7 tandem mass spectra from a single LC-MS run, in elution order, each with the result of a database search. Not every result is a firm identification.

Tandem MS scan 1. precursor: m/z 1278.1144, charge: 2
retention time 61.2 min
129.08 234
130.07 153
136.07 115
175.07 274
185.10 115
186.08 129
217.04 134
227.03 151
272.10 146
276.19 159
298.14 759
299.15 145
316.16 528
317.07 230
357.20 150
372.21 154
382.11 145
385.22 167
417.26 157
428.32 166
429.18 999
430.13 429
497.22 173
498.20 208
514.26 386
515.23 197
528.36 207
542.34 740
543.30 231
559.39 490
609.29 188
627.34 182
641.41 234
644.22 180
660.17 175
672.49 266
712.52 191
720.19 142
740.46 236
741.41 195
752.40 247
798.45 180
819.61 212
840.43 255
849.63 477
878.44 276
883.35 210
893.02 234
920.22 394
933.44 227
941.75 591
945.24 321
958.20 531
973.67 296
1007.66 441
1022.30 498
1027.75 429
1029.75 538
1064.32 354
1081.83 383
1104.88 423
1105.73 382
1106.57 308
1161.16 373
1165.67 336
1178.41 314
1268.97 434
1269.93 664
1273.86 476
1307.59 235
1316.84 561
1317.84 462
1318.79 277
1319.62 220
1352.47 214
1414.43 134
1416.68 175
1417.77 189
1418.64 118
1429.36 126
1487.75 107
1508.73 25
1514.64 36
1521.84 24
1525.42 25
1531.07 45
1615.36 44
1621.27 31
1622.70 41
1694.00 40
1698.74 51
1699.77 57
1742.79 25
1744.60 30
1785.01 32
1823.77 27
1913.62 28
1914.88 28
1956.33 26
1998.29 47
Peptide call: DTVIIVSEPSEDEESHDLPSVTR as its M+1 isotope
Est. probability: 98%
Modifications: none
Backbone bonds with an ion: 10 of 22
Species: Mus musculus
Assigned peaks: y1 at 175.07, b2 at 217.04, y2 at 276.19, b3-18 at 298.14, b3 at 316.16, y3-18 at 357.20, b4 at 429.18, b5 at 542.34, b5 isotope at 543.30, y5 at 559.39, b6 at 641.41, y6 at 672.49, y15-18^2+ or b8-17 at 840.43, y15^2+ at 849.63, prec-18^2+ at 1268.97

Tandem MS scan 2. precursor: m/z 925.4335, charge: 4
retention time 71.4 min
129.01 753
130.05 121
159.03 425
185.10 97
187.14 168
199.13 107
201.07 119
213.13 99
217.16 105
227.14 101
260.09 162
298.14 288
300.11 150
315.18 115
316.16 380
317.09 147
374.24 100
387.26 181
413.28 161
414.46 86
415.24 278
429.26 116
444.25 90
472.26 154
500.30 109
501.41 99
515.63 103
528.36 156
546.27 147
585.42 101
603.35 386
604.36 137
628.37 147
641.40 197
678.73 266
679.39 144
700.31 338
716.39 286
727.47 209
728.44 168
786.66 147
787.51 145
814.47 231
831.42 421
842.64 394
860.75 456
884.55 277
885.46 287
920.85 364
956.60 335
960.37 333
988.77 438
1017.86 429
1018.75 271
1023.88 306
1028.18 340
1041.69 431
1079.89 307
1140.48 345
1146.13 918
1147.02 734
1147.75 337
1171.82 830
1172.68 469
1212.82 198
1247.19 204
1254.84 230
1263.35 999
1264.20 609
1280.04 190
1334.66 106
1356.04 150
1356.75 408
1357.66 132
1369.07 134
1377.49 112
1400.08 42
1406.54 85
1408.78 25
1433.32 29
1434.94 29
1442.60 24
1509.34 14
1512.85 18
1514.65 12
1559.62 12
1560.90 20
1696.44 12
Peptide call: ADLM(ox)DRLQAALDNEAGGRPAMEPGN(deam)GSLDLGGDAAGR
Est. probability: 40%
Other possibilities: ADLM(ox)DRLQ(deam)AALDNEAGGRPAMEPGNGSLDLGGDAAGR, probability 30%; ADLM(ox)DRLQAALDNEAGGRPAMEPGNGSLDLGGDAAGR as its M+1 isotope, probability 5%; ADLM(ox)DRLQAALDN(deam)EAGGRPAMEPGNGSLDLGGDAAGR, probability 5%
Species: Mus musculus
Assigned peaks for the first candidate: a2 at 159.03, b2 at 187.14, b3 at 300.11, y4 at 374.24, b4-18 at 429.26, y5-17 at 472.26, y6-18 at 528.36, y6 at 546.27, y7 at 603.35, y7 isotope at 604.36, y15^2+ at 679.39, b6-18 at 700.31, y8 at 716.39, b7-17 or y9-17 at 814.47, y9 or b7 at 831.42, prec-18^4+ at 920.85, b20^2+ at 1041.69, b22^2+ or y35^3+ at 1171.82, b26^2+ at 1334.66

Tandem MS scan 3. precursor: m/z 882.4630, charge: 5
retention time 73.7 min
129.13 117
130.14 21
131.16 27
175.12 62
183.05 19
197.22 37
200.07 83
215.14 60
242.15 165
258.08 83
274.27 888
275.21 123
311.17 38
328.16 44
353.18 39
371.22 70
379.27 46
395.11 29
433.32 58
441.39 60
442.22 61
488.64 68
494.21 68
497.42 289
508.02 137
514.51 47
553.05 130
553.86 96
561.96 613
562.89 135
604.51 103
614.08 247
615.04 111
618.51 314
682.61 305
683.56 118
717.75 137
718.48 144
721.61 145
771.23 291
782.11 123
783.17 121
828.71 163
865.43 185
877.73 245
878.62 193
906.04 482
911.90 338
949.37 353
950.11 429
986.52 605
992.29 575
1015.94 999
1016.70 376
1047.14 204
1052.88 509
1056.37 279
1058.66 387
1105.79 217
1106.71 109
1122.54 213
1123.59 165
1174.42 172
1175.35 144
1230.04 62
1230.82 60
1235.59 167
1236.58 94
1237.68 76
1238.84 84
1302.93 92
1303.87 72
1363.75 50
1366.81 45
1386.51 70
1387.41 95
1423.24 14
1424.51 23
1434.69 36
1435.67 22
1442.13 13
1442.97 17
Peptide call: KLHDEEIQELQAQIQEQHVQIDVDVSKPDLTAALRDVR as its M+1 isotope
Est. probability: 70%
Assigned peaks: y1 at 175.12, b2 at 242.15, y2 at 274.27, y3-18 at 371.22, b3 at 379.27, b7^2+ at 433.32, b4 at 494.21, b8^2+ at 497.42, y9^2+ at 508.02, b9^2+ at 561.96, y11^2+ at 614.08, b10^2+ at 618.51, b11^2+ at 682.61, b12^2+ at 717.75, y13^2+ at 721.61, y14^2+ at 771.23, b13^2+ at 782.11, y15^2+ at 828.71, b7 at 865.43, y24^3+ at 911.90, y25^3+ at 949.37, y18^2+ or y26^3+ at 992.29, y27^3+ at 1015.94, y19-18^2+ at 1047.14, y19^2+ at 1056.37, y28^3+ at 1058.66, y20^2+ at 1105.79, b9 at 1122.54, b9 isotope at 1123.59, y21^2+ at 1174.42, b10 at 1235.59, b10 isotope at 1236.58, y23^2+ at 1302.93, b11 at 1363.75, y24^2+ at 1366.81, b12 at 1434.69, b12 isotope at 1435.67

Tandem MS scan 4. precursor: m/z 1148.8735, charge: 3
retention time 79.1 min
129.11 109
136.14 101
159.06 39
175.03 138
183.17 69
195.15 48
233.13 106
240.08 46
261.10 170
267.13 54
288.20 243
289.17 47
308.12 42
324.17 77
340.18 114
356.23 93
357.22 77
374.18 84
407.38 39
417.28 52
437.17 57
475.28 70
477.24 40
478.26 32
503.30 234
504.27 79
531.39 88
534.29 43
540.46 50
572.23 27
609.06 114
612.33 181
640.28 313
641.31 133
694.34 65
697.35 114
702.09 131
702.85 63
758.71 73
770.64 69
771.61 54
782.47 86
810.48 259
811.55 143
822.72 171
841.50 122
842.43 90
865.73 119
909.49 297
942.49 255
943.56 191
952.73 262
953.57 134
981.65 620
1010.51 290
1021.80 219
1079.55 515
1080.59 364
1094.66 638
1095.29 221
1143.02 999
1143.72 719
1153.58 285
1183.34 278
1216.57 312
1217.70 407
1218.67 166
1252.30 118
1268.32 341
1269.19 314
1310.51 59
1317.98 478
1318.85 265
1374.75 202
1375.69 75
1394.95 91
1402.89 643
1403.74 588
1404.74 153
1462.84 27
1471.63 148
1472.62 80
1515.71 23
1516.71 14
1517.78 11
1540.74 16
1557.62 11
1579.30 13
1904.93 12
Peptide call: unidentified

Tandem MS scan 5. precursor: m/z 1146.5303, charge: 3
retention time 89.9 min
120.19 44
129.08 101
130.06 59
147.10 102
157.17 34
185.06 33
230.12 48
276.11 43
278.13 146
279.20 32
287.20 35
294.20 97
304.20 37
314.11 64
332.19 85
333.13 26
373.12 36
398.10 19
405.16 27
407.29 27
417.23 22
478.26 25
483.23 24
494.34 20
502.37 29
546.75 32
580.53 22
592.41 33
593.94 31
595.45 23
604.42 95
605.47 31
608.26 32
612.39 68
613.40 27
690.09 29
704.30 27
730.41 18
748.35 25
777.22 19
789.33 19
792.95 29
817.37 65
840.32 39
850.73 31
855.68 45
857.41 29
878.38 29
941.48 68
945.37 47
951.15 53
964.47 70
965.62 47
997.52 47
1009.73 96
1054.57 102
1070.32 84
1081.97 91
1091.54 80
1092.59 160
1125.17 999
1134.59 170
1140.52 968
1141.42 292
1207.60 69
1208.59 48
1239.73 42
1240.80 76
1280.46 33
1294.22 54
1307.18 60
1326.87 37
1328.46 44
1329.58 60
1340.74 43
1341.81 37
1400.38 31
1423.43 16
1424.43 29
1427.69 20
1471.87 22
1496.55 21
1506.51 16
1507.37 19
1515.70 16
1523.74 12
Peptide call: FRCPEALFQPSFLGMESCGIHETTFNSIM(ox)K as its M+1 isotope
Est. probability: 35%
Other possibilities: FRCPEALFQPSFLGMESCGIHETTFN(deam)SIM(ox)K, probability 30%; FRCPEALFQPSFLGM(ox)ESCGIHETTFN(deam)SIMK, probability 5%
Assigned peaks for the first candidate: y1-18 at 129.08, y1 at 147.10, b2-17 at 287.20, y2 at 294.20, b2 at 304.20, y4 at 494.34, b9^2+ at 546.75, b10^2+ at 595.45, y5 at 608.26, y10^2+ at 612.39, b6 at 704.30, b7 at 817.37, y17^2+ at 951.15, b8 at 964.47, b8 isotope at 965.62, b9 at 1092.59, prec-18^3+ at 1140.52, b22^2+ at 1240.80

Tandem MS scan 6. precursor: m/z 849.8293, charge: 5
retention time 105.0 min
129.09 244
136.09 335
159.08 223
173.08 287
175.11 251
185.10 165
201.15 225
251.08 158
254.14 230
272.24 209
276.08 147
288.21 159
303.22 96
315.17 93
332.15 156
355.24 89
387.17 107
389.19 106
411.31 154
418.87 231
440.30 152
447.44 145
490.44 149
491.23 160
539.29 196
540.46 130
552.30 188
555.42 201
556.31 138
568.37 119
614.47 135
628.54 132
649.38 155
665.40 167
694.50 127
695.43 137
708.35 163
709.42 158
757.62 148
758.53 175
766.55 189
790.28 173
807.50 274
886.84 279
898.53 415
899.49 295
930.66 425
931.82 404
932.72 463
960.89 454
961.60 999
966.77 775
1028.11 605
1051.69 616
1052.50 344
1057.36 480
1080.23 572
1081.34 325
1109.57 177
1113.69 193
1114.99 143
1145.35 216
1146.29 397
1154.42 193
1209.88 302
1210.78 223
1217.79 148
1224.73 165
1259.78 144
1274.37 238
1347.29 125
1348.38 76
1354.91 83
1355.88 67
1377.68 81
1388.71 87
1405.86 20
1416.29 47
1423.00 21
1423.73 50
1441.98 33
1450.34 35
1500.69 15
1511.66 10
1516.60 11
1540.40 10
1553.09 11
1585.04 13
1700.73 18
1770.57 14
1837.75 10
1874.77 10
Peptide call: YSVWIGGSILASLSTFQQM(ox)WISKQEYDESGPSIVHRK as its M+1 isotope
Est. probability: 90%
Modifications: oxidation on M19
Backbone bonds with an ion: 15 of 36
Assigned peaks: y1-18 at 129.09, immonium Y at 136.09, immonium W at 159.08, b2 at 251.08, y2 at 303.22, b3-18 at 332.15, y7^2+ at 418.87, y3 at 440.30, y8^2+ at 447.44, y4 at 539.29, y10^2+ at 555.42, b5 at 649.38, y12^2+ at 694.50, y16^2+ at 930.66, y24^3+ at 966.77, y18^2+ at 1080.23, y10 at 1109.57, y20^2+ at 1217.79, y11 at 1224.73, y23^2+ at 1405.86

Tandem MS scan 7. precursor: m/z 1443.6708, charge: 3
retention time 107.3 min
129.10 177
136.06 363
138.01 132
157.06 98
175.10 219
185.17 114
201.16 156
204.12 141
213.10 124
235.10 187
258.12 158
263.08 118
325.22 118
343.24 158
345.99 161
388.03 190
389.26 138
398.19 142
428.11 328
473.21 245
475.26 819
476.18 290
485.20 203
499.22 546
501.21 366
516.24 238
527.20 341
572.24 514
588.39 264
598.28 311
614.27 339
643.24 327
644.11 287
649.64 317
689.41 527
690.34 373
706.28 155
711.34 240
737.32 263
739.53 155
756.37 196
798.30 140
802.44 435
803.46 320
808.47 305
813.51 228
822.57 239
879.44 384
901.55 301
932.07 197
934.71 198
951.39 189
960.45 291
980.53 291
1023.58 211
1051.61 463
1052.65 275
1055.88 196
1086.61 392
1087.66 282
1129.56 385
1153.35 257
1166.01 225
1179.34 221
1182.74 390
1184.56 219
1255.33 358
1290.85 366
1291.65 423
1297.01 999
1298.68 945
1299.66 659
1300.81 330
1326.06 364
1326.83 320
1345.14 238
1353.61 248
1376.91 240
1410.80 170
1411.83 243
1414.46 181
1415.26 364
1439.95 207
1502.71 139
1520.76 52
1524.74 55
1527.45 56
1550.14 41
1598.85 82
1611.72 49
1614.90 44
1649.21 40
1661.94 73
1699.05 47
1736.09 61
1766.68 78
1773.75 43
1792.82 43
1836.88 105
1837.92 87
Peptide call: LC(triox)YVALDFEQEM(ox)ATAASSSSLEKSYELPDGQVITIGNER
Est. probability: 85%
Modifications: trioxidation on C2 and oxidation on M12
Backbone bonds with an ion: 18 of 38
Assigned peaks: immonium Y at 136.06, y1-18 at 157.06, y1 at 175.10, b3 at 428.11, y4 at 475.26, y4 isotope at 476.18, b4 at 527.20, y5 at 588.39, b5 at 598.28, y6 at 689.41, b6 at 711.34, y7 at 802.44, y8 at 901.55, y10 at 1086.61, y10 isotope at 1087.66, y11-17 at 1184.56, y23^2+ at 1255.33, y24^2+ at 1290.85, y12 at 1298.68, y12 isotope at 1299.66, y25^2+ at 1326.06, y26^2+ at 1376.91, y13 at 1411.83, y29^2+ at 1550.14, y16-17 at 1773.75, a16 at 1792.82

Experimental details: Origin (species): Mus musculus. Conditions of this sample: strain: TX1072 female embryonic stem cell line or derived clone; material: embryonic stem cell nuclear extract; extract: anti-FLAG immunoprecipitation, on-bead digest. The protein sample was treated with trypsin for digestion. Mass spectrometer Orbitrap Fusion, fragmentation HCD. MS2 resolution: low (0.5 m/z tolerance).